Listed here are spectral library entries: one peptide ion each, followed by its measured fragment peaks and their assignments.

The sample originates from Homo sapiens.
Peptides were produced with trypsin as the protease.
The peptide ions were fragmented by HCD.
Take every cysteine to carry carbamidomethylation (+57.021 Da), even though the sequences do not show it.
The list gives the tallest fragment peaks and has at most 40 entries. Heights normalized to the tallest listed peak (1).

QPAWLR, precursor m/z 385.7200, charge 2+
peak 110.072 / 0.11
peak 120.081 / 0.34
peak 129.103 / 0.22
peak 136.076 / 0.14
peak 147.113 / 0.14
peak 157.134 / 0.10
peak 158.092 / 0.10 y1-17
peak 159.092 / 0.22 imm W
peak 175.119 / 0.54 y1
peak 180.114 / 0.10
peak 181.097 / 0.16
peak 185.129 / 0.10
peak 187.108 / 0.08
peak 207.113 / 0.08
peak 208.108 / 0.21 b2-18
peak 209.093 / 0.23 b2-17
peak 225.043 / 0.11
peak 226.155 / 0.12
peak 244.166 / 0.60
peak 258.124 / 0.09 int. AW
peak 288.203 / 0.56 y2
peak 329.194 / 0.25
peak 343.234 / 0.08
peak 376.714 / 1.00 prec-18(2+)
peak 391.698 / 0.10
peak 438.214 / 0.14
peak 458.237 / 0.11
peak 458.308 / 0.07
peak 465.222 / 0.10 b4-18
peak 474.283 / 0.28 y3
peak 545.320 / 0.68 y4
peak 554.240 / 0.16
peak 557.379 / 0.08
peak 558.363 / 0.09
peak 583.358 / 0.26
peak 585.359 / 0.15
peak 625.275 / 0.07
peak 645.333 / 0.13
peak 656.397 / 0.15
peak 659.407 / 0.08
Probability correct: 0.95

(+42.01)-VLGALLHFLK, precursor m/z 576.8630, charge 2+
peak 114.092 / 0.18 a1
peak 120.081 / 0.11 imm F
peak 129.103 / 0.13 y1-18
peak 130.086 / 0.10 y1-17
peak 142.087 / 0.10 b1
peak 147.113 / 0.19 y1
peak 156.085 / 0.10
peak 171.113 / 0.14 int. LG
peak 239.095 / 0.20
peak 242.150 / 0.17 int. LGA
peak 255.171 / 0.23 b2
peak 260.197 / 0.09 y2
peak 285.010 / 0.19
peak 285.136 / 0.08 int. HF
peak 299.062 / 0.19
peak 312.192 / 0.40 b3
peak 355.070 / 1.00
peak 370.998 / 0.30
peak 383.230 / 0.23 b4
peak 389.009 / 0.18
peak 398.220 / 0.12 int. LHF
peak 407.266 / 0.17 y3
peak 421.269 / 0.10 y7(2+)
peak 432.784 / 0.14
peak 433.285 / 0.21
peak 449.780 / 0.23 y8(2+)
peak 456.017 / 0.15
peak 474.026 / 0.18
peak 496.314 / 0.10 b5
peak 506.322 / 0.46 y9(2+)
peak 540.245 / 0.08
peak 544.326 / 0.33 y4
peak 639.363 / 0.15
peak 657.410 / 0.36 y5
peak 752.448 / 0.19
peak 770.491 / 0.29 y6
peak 841.531 / 0.16 y7
peak 865.527 / 0.08
peak 898.552 / 0.89 y8
peak 1011.636 / 0.23 y9
Probability correct: 0.99

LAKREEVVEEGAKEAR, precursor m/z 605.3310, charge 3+
peak 129.102 / 0.58
peak 157.134 / 0.16 a2
peak 175.119 / 0.13 y1
peak 201.087 / 0.10 int. EA
peak 229.118 / 0.11 int. EV
peak 246.156 / 0.51 y2
peak 252.150 / 0.12 y4(2+)
peak 316.179 / 0.33 y6(2+)
peak 364.209 / 0.11 b6(2+)
peak 371.695 / 0.27 y7-18(2+)
peak 375.198 / 0.37 y3
peak 380.700 / 0.22 y7(2+)
peak 399.745 / 0.60
peak 413.742 / 0.47 b7(2+)
peak 445.723 / 0.11
peak 449.278 / 0.49
peak 463.276 / 0.13 b8(2+)
peak 503.294 / 0.27 y4
peak 527.798 / 0.10 b9(2+)
peak 544.290 / 0.10 y10(2+)
peak 574.331 / 0.20 y5
peak 599.329 / 0.16 prec-18(3+)
peak 631.351 / 1.00 y6
peak 642.353 / 0.11
peak 713.388 / 0.16
peak 727.408 / 0.39 b6
peak 742.383 / 0.13 y7-18
peak 743.374 / 0.13 y7-17
peak 760.395 / 0.72 y7
peak 798.482 / 0.15 a7
peak 815.434 / 0.12 y14(2+)
peak 815.934 / 0.15 y14(2+) 13C
peak 826.478 / 0.58 b7
peak 850.954 / 0.24 y15(2+)
peak 871.419 / 0.18 y8-18
peak 889.437 / 0.87 y8
peak 897.551 / 0.11 a8
peak 925.548 / 0.28 b8
peak 988.507 / 0.21 y9
peak 1054.587 / 0.32 b9
Probability correct: 0.99

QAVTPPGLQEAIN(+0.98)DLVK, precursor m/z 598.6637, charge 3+
peak 101.072 / 0.48 a1
peak 120.082 / 0.54
peak 129.103 / 0.26 y1-18
peak 130.087 / 0.32 y1-17
peak 136.076 / 0.22
peak 147.114 / 0.67 y1
peak 155.082 / 0.45 int. PG
peak 157.134 / 0.20
peak 171.113 / 0.20 int. AV
peak 175.120 / 0.20
peak 200.104 / 0.23 b2
peak 201.124 / 0.33 int. VT
peak 229.119 / 0.20 int. IN(+0.98)
peak 246.182 / 0.35 y2
peak 252.135 / 0.54 int. PPG
peak 258.109 / 0.32 int. QE
peak 299.174 / 0.29 b3
peak 337.227 / 0.22
peak 344.146 / 0.50 int. IN(+0.98)D
peak 359.265 / 0.22 y3
peak 364.199 / 0.26
peak 365.224 / 0.25
peak 382.206 / 0.31 b4-18
peak 383.187 / 0.29
peak 400.221 / 0.36 b4
peak 474.294 / 0.29 y4
peak 493.277 / 0.33 int. PPGLQ
peak 506.772 / 0.50 y9-18(2+)
peak 589.322 / 0.68 y5
peak 622.322 / 0.27 int. PPGLQE
peak 633.340 / 0.53 b7-18
peak 651.349 / 1.00 b7
peak 697.887 / 0.25 y13(2+)
peak 702.408 / 0.68 y6
peak 746.417 / 0.31 b8-18
peak 764.437 / 0.31 b8
peak 773.443 / 0.78 y7
peak 884.467 / 0.20
peak 902.488 / 0.67 y8
peak 1013.509 / 0.32
Probability correct: 0.99